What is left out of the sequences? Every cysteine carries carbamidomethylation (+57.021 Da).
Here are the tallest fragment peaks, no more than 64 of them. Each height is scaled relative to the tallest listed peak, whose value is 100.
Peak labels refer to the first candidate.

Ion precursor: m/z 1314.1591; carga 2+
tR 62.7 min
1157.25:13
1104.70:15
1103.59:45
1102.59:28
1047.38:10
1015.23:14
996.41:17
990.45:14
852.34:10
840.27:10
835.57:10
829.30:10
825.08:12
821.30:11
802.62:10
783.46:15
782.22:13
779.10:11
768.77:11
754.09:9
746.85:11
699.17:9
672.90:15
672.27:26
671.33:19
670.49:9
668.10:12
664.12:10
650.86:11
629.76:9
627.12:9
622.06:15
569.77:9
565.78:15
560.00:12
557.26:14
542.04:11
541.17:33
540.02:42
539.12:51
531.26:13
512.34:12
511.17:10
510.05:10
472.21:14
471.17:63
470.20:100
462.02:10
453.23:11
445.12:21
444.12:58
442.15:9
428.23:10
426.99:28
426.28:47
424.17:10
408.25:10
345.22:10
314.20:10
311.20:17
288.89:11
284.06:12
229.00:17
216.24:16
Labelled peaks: y4 (470.20), y6 +MA (672.27), y10 (1102.59), b2 +DI (229.00), b4 +NT (444.12), b5 +I (557.26), b4-18 (426.28), b5-18 (539.12), b7-17 (782.22), b9-18 (996.41), b4 M+1 (445.12)
Assignment: DINTILENTISDPVGPEFMAPPTR
Probability: 90%
Competing matches: nothing close
PTMs: none; Elemental formula: C115H183N29O39S; Precursor mass error: +3.3 ppm; Intensity explained: 34%; Backbone bonds with an ion: 6 of 23; Protein's organism: Bacillus subtilis; Order taken from the database: D1-I2, N3-T4, L6-V14, G15-F18, M19-A20, P21-R24

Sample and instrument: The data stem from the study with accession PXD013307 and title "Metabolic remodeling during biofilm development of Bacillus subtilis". The sample under study is from Bacillus subtilis subsp. subtilis NCIB 3610 = ATCC 6051 = DSM 10. Sample conditions: strain: NCIB 3610; material: pellicle biofilm cells; time: 32 h. The peptides come from proteins digested with trypsin. Spectra were acquired by HCD fragmentation. The fragment scans are low resolution (about ±0.5 m/z).